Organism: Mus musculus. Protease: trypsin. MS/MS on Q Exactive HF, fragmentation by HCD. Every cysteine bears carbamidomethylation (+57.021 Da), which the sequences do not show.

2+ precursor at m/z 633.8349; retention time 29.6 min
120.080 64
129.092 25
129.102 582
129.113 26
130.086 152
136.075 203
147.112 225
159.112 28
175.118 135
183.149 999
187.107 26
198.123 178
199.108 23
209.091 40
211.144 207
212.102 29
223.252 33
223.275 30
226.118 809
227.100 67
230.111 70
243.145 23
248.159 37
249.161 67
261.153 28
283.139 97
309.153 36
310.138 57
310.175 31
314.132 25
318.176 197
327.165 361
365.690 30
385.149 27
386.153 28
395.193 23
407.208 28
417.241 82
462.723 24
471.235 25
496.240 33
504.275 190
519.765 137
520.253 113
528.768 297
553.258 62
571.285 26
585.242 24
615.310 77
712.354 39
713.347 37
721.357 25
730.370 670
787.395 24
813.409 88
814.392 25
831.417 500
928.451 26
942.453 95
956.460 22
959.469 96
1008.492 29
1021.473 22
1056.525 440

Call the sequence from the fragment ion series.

The neutral mass calculated from the precursor m/z 633.8349 and charge 2+ is 1265.655 Da.

y series read C-terminus first; origin at water plus a proton (19.018):
y1 147.112: +128.094 = K
y2 261.153: +114.041 = N
y3 318.176: +57.023 = G
y4 417.241: +99.065 = V
y5 504.275: +87.034 = S
y7 730.370: +226.095 = a gap (could be E + P, in either order)
y8 831.417: +101.047 = T
y9 959.469: +128.052 = Q
y10 1056.525: +97.056 = P
The last y ion falls 210.14 short of MH+, which corresponds to a gap (could be L/I + P, in either order)

Combined: {210.14}PQT{226.095}SVGNK. These steps give only the mass of each gap.

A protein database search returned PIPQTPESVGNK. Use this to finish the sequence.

210.14: PI, 210.137 by calculation
226.095: PE, 226.095 by calculation
Total: 1265.662 Da calculated, 1265.655 Da from the precursor.

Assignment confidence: 99%
Peak assignments:
147.112,y(1)
261.153,y(2)
318.176,y(3)
417.241,y(4)
504.275,y(5)
730.370,y(7)
365.690,y(7)²⁺
831.417,y(8)
959.469,y(9)
1056.525,y(10)
528.768,y(10)²⁺
211.144,b(2)
129.102,y(1)-H2O
130.086,y(1)-NH3
243.145,y(2)-H2O
615.310,y(6)-H2O
712.354,y(7)-H2O
713.347,y(7)-NH3
813.409,y(8)-H2O
814.392,y(8)-NH3
407.208,y(8)-H2O²⁺
942.453,y(9)-NH3
471.235,y(9)-H2O²⁺
519.765,y(10)-H2O²⁺
520.253,y(10)-NH3²⁺
183.149,a(2)
159.112,internal SV-CO
187.107,internal SV
198.123,internal PQ-CO
199.108,internal TP
209.091,internal PE-H2O
212.102,internal QT-H2O
226.118,internal PQ
227.100,internal PE
230.111,internal QT
309.153,internal PQT-H2O
314.132,internal PES
327.165,internal PQT
553.258,internal PQTPE